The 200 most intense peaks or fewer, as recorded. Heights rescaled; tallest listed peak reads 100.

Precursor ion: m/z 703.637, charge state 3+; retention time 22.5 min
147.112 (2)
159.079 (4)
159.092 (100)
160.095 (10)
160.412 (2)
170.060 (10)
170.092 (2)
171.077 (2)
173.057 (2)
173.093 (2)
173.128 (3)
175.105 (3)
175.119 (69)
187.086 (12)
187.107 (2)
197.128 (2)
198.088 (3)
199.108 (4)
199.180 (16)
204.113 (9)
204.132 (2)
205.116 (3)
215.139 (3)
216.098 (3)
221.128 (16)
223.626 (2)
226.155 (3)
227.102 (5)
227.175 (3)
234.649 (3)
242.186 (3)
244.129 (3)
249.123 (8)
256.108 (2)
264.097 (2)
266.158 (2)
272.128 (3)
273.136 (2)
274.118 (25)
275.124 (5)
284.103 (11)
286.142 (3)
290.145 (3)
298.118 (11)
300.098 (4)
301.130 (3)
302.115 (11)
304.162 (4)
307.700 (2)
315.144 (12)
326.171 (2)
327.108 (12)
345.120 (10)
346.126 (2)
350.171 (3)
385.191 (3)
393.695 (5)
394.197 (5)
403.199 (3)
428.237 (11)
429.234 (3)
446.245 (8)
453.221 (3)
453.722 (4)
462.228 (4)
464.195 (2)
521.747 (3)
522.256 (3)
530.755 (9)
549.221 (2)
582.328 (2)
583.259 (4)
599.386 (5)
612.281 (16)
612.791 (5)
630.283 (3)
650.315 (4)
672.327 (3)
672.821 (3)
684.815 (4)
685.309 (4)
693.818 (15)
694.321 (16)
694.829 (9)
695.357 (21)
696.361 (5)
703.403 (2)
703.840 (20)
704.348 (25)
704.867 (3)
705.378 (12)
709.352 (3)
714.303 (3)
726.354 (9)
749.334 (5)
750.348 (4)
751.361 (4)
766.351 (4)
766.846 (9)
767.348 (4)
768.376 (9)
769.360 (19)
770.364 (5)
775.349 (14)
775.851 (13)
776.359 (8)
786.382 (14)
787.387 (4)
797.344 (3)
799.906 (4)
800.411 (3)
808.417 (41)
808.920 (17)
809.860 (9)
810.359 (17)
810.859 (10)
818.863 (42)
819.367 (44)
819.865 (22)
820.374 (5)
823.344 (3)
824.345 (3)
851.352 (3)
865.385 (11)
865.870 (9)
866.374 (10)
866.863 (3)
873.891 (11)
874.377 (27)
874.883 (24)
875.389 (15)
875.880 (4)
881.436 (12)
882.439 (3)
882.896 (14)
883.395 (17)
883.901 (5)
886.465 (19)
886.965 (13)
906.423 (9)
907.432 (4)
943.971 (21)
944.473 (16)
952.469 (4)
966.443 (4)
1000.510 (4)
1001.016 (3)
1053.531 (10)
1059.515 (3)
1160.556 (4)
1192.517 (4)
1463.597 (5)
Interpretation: (+43.01)-DWQSYYYHHPQDRDR
Estimated confidence: confident, 99%
Chemical formula: C93H121N29O29 | Theoretical neutral mass: 2107.8885 Da | Cleavages seen: 11 of 14 | Protein: Heterogeneous nuclear ribonucleoprotein U-like protein 2 (HNRNPUL2, Q1KMD3) | Protein positions: 721-735 | Species: Homo sapiens | Stretches of unproven order: D1-W2, P10-D12
Matched peaks:
mz,ion
159.09,Imm-W
160.10,Imm-W 13C
175.12,y1
198.09,internal QS-H2O
216.10,internal QS
223.63,y3^2+
273.14,internal YH-CO
275.12,internal HH
290.15,y2
301.13,internal YH
315.14,internal WQ
327.11,b2-H2O
345.12,b2
346.13,b2 13C
393.70,y6^2+
394.20,y6^2+ 13C
428.24,y3-H2O
446.25,y3
453.22,y7-H2O^2+
462.23,y7^2+
464.20,internal YYH
521.75,y8-H2O^2+
530.76,y8^2+
612.28,y9^2+
684.82,y10-H2O^2+
693.82,y10^2+
694.32,y10^2+ 13C
766.35,y11-H2O^2+
766.85,y11-NH3^2+
767.35,y11-NH3^2+ 13C
768.38,y6-H2O
769.36,y6-NH3
770.36,y6-NH3 13C
775.35,y11^2+
775.85,y11^2+ 13C
776.36,y11^2+ 13C2
786.38,y6
787.39,y6 13C
809.86,y12-H2O^2+
810.36,y12-NH3^2+
810.86,y12-NH3^2+ 13C
818.86,y12^2+
819.37,y12^2+ 13C
819.87,y12^2+ 13C2
820.37,y12^2+ 13C3
873.89,y13-H2O^2+
874.38,y13-NH3^2+
874.88,y13-NH3^2+ 13C
875.39,y13-NH3^2+ 13C2
882.90,y13^2+
883.40,y13^2+ 13C
883.90,y13^2+ 13C2
906.42,y7-NH3
907.43,y7-NH3 13C

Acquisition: The sample under study is from Homo sapiens. Sample details: material: lung tissue; clinical group: lung squamous cell carcinoma tumor; method: label-free LC-MS/MS, Q Exactive, basic reversed-phase fractionation; fraction: bRPLC fraction 01. Peptides were produced with trypsin as the protease. The peptide ions were fragmented by HCD.